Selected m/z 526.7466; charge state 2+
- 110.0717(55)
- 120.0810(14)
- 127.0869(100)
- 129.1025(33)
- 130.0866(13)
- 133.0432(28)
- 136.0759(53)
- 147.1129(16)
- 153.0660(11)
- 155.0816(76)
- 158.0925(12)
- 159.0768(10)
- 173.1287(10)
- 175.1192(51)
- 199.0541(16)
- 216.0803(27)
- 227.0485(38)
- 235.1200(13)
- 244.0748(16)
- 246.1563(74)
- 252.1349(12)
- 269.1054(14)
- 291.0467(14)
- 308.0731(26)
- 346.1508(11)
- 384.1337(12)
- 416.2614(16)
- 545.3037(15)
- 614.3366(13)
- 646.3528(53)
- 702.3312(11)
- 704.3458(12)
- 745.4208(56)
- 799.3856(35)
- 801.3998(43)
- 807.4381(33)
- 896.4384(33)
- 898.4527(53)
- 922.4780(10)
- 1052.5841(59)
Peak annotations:
  175.12 y1+
  416.26 y3+
  545.30 y4+
  646.35 y5+
  745.42 y6+
  308.07 b2+
  158.09 y1-NH3+
  244.07 b2-CH4SO+
  133.04 a1+
Peptide call: C(cam)M(ox)VTELQR
Conf.: 99%
Modifications: carbamidomethylation on C1 and oxidation on M2; Elemental formula: C41H73N13O15S2; Theoretical neutral mass: 1051.4791 Da; Precursor mass error: -0.4 ppm; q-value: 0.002; Termini: one end was not made by the enzyme

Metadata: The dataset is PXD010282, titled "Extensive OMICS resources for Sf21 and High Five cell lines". The study's record names Spodoptera frugiperda and Trichoplusia ni. Sample conditions: strain: Sf21; material: cells; extract: tryptic peptides, high pH reversed-phase prefractionated; method: MaxQuant Andromeda peak list, HCD FTMS. Proteolysis was carried out with trypsin. Where isotope peaks gave a fragment's charge, it was converted to its singly charged m/z.